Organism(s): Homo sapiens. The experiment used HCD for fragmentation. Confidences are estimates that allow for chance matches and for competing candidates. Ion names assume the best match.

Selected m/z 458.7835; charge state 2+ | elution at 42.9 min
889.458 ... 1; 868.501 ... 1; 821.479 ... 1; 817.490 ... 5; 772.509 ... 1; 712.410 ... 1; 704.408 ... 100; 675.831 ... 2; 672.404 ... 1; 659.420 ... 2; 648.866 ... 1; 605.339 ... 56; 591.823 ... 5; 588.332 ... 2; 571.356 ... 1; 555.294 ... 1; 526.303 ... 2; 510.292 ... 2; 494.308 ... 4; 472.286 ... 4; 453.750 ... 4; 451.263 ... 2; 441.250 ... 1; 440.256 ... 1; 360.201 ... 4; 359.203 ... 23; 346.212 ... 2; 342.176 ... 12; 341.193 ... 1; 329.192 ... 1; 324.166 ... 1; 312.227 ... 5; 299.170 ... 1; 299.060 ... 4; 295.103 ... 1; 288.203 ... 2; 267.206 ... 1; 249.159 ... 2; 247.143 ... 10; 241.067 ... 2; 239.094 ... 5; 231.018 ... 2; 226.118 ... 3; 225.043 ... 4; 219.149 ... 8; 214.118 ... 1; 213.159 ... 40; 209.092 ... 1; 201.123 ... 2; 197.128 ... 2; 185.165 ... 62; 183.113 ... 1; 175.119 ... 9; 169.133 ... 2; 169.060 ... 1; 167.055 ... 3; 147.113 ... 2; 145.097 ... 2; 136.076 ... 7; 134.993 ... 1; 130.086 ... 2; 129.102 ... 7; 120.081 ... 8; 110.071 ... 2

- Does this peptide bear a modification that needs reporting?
  None to report.

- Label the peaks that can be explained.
  175.12 y1 +R | 359.20 y3 +PS | 605.34 y5 +FV | 704.41 y6 +V | 817.49 y7 +I | 213.16 b2 +VI | 312.23 b3 +V | 341.19 y3-H2O | 342.18 y3-NH3 | 440.26 y4-H2O | 441.25 y4-NH3 | 185.17 a2 | 169.13 int(VP-CO) | 197.13 int(VP) | 219.15 int(VF-CO) | 247.14 int(VF) | 346.21 int(VFV) | 120.08 immonium F

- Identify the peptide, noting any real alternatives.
  1) VIVFVPSR (prob. 98%)

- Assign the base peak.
  The peak at m/z 704.408 is assigned to y6, which represents the last 6 residues (VFVPSR), charge 1+.